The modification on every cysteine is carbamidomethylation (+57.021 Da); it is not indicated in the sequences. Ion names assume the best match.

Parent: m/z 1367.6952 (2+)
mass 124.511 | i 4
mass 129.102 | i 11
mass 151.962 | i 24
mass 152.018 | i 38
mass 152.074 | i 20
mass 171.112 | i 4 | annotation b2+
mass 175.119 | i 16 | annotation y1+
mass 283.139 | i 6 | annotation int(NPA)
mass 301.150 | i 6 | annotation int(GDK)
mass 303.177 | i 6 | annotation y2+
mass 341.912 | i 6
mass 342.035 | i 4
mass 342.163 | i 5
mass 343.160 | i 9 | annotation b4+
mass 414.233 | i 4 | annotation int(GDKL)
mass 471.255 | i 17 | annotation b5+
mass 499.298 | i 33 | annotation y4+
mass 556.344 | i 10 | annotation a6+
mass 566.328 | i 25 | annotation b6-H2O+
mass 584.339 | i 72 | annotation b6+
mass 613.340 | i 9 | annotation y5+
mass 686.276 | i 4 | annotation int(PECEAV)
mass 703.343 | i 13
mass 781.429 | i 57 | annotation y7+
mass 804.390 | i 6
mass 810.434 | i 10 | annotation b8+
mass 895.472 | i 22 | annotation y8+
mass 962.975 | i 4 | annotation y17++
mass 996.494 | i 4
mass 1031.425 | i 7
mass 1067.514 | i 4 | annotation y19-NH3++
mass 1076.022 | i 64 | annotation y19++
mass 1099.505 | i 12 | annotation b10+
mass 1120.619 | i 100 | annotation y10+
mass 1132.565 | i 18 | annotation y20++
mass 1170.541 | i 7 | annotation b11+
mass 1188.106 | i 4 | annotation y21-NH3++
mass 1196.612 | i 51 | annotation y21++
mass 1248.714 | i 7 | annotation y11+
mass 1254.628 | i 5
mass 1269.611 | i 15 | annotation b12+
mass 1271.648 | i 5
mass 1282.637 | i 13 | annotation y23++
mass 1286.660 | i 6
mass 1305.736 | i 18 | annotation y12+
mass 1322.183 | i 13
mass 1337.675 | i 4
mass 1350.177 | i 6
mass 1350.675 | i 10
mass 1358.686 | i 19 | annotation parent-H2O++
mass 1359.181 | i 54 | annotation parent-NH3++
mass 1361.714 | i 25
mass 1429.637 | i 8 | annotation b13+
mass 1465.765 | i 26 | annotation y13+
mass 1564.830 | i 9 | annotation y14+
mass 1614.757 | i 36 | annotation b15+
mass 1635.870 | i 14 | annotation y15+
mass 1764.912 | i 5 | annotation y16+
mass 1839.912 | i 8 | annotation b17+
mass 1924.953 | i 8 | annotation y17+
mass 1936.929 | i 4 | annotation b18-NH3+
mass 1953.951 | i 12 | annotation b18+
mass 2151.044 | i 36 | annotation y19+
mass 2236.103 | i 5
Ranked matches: {"AVGDKLPECEAVCGKPKNPANPVQR": "99%"}
Modified residues: only the fixed ones; Theoretical neutral mass: 2733.3691 Da; Error: +2.5 ppm; Observed mass: 2733.376 Da

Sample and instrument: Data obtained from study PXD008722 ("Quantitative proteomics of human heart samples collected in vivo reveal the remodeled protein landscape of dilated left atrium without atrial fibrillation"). Species sampled: Homo sapiens. Conditions of this sample: material: right atrium biopsy; clinical group: mitral valve regurgitation; fraction: 9. The protein sample was treated with trypsin for digestion. Recorded with HCD fragmentation (instrument: Q Exactive).